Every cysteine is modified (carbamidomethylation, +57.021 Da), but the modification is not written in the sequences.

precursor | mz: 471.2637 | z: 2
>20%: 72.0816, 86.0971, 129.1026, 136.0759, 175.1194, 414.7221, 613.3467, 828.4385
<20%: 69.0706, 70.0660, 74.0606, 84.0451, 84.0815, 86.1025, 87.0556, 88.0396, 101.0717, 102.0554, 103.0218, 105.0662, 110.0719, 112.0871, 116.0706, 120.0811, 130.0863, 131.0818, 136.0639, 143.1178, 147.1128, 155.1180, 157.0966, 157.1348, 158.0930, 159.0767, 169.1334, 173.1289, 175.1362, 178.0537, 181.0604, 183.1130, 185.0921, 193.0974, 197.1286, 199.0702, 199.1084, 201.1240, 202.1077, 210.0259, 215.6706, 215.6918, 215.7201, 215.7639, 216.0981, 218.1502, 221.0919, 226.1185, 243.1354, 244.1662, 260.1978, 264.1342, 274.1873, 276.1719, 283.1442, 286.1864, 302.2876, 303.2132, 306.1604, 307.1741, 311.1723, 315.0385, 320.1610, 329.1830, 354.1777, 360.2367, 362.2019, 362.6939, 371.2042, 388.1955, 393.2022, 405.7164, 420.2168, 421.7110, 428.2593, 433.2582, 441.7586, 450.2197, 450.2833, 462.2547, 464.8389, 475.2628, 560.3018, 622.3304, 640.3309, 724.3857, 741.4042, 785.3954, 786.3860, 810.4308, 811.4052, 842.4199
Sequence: ISQYFKR (confidence 99%)
Modified residues: none
Elemental formula: C44H68N12O11
Mass error: -0.2 ppm
Bond coverage: 6 of 6
Protein match: ATP synthase gamma chain, chloroplastic (ATP, D8LBF0)
Residues: 179-185
Observed mass: 940.513 Da
Order not shown by the fragments: none
Explained peaks:
86.0971,imm L/I
414.7221,y6^2
136.0759,imm Y
175.1194,y1
613.3467,y4
828.4385,y6
173.1289,a2
362.6939,y5-NH3^2
101.0717,imm Q
84.0815,imm K-NH3
741.4042,y5
120.0811,imm F
450.2833,y3
201.1240,b2
216.0981,int SQ
371.2042,y5^2
84.0451,imm Q-NH3
303.2132,y2
311.1723,b3-H2O
183.1130,b2-H2O
112.0871,imm R-NH3
158.0930,y1-NH3
724.3857,y5-NH3
405.7164,y6-H2O^2
811.4052,y6-NH3
462.2547,precursor-H2O^2
329.1830,b3
276.1719,int FK
433.2582,y3-NH3
810.4308,y6-H2O
307.1741,y4^2
286.1864,y2-NH3

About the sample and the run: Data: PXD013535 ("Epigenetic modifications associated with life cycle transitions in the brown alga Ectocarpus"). The sample was obtained from Ectocarpus siliculosus. Sample details: strain: Ec32; material: histones from isolated nuclei; extract: acid-extracted histones, SDS-PAGE gel band, protease digest. Enzymatic digestion was performed using trypsin. Acquisition: HCD on Q Exactive HF-X.